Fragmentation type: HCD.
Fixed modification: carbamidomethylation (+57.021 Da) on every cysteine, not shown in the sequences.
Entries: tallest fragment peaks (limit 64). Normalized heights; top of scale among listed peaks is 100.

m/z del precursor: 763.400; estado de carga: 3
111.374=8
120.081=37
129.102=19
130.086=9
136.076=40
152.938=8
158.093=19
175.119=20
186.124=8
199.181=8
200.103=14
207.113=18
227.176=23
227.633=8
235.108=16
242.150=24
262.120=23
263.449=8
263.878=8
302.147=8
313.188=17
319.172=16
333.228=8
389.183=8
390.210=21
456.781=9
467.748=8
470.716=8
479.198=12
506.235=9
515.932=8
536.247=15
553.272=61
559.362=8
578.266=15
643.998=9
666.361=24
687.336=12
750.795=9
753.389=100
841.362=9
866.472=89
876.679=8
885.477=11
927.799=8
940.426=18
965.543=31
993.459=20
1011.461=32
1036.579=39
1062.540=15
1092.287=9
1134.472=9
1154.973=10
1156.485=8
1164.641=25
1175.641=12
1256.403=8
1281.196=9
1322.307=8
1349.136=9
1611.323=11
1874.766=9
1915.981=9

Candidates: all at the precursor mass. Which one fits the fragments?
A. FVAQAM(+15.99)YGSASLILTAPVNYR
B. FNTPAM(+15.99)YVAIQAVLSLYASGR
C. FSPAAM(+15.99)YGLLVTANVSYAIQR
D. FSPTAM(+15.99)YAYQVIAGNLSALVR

Best fit: B
Match counts for b and y ions: 1 for A, 14 for B, 3 for C and 2 for D.

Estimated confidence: very high, 99%
Assigned peaks: [(753.39, "y7"), (866.47, "y8"), (553.27, "y5"), (136.08, "imm(Y)"), (1036.58, "y10"), (120.08, "imm(F)"), (1011.46, "b9"), (965.54, "y9"), (1164.64, "y11"), (666.36, "y6"), (242.15, "int IQ"), (262.12, "b2"), (390.21, "y4"), (175.12, "y1"), (993.46, "b9-H2O"), (158.09, "y1-NH3"), (207.11, "int YA-CO"), (940.43, "b8"), (313.19, "int AIQ"), (235.11, "int YA"), (319.17, "y3"), (578.27, "int PAM(+15.99)YV"), (536.25, "y5-NH3"), (1062.54, "y20-NH3(2+)"), (200.10, "int QA"), (479.20, "int PAM(+15.99)Y"), (841.36, "b7"), (302.15, "y3-NH3")]